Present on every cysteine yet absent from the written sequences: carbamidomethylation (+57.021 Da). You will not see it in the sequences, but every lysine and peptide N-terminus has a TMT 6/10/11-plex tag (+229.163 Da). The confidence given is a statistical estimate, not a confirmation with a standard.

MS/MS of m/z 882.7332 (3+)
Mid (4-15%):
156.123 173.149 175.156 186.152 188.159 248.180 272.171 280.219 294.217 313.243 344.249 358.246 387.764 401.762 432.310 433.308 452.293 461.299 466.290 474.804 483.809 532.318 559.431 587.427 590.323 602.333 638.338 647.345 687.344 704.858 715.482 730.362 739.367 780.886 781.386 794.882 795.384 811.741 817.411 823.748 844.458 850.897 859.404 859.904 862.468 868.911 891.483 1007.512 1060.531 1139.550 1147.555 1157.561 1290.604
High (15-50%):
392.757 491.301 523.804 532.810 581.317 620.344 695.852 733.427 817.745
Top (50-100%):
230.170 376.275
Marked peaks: 376.275 y1, 491.301 y2, 620.344 y3, 733.427 y4, 862.468 y5, 587.427 b1, 294.217 b1++, 715.482 b2, 358.246 b2++, 602.333 y3-H2O, 844.458 y5-H2O, 1060.531 y7-H3PO4, 392.757 b3-H3PO4++, 466.290 b4-H3PO4++, 523.804 b5-H3PO4++, 581.317 b6-H3PO4++, 638.338 b7-H3PO4++, 695.852 b8-H3PO4++, 559.431 a1, 230.170 tag ion
First choice: KQS[Phospho]FDDNDS[Phospho]EELEDK
Confidence in the match: 0.99
PTMs: phosphorylation on S3 and phosphorylation on S9
Formula: C97[13C]12H173N22[15N]3O46P2
Mass error: +0.8 ppm
Matched intensity: 59%
Organism: Homo sapiens
Neutral mass: 2645.178 Da

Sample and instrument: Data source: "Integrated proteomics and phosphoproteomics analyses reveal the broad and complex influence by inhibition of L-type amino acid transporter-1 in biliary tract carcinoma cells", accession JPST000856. The sample analysed here came from Homo sapiens. Cells treated with JPH203 for 1 day; proteins digested, TMT-labelled, phosphopeptides enriched by immobilized metal affinity chromatography (IMAC) or whole proteome analysed; fractionated; LC-MS/MS on Q Exactive with MS2-based TMT quantitation. Sample details: strain: HuCCT1; material: biliary tract cancer cells; extract: IMAC phosphopeptide enrichment. Digested with trypsin. Spectra from Q Exactive.